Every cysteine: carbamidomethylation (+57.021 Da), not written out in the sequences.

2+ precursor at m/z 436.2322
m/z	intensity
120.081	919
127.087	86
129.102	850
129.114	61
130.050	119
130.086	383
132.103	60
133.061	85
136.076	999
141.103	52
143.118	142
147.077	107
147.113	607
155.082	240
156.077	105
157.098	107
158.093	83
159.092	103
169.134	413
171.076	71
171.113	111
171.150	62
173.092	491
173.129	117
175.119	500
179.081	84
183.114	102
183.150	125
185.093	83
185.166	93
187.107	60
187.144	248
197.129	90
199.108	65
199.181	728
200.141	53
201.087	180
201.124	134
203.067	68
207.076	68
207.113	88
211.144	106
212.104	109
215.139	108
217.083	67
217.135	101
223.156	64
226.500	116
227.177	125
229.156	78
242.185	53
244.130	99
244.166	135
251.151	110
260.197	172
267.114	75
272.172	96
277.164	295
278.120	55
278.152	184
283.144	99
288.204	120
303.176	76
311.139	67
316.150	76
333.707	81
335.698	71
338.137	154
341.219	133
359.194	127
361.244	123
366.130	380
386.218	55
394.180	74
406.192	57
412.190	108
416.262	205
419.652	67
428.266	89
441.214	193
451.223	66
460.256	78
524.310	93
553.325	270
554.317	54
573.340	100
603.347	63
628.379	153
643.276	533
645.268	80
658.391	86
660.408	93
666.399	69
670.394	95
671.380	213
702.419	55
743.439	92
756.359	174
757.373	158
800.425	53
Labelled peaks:
147.113  y1
260.197  y2
361.244  y3
524.310  y4
671.380  y5
800.425  y6
201.087  b2
129.102  y1-H2O
130.086  y1-NH3
242.185  y2-H2O
173.092  a2
412.190  int. FYT
120.081  Imm-F
136.076  Imm-Y
Best candidate: AEFYTLK
ID confidence: 99%
Also possible: none close
Formula: C42H62N8O12
Precursor mass error: +1.3 ppm
Bond coverage: 6 of 6
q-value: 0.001
Order taken from the database: none

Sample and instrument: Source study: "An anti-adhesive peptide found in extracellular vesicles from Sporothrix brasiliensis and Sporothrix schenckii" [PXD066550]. The specimen is from Sporothrix sp. Proteins were subjected to digestion with trypsin. Instrument = Orbitrap Exploris 480; fragmentation = HCD.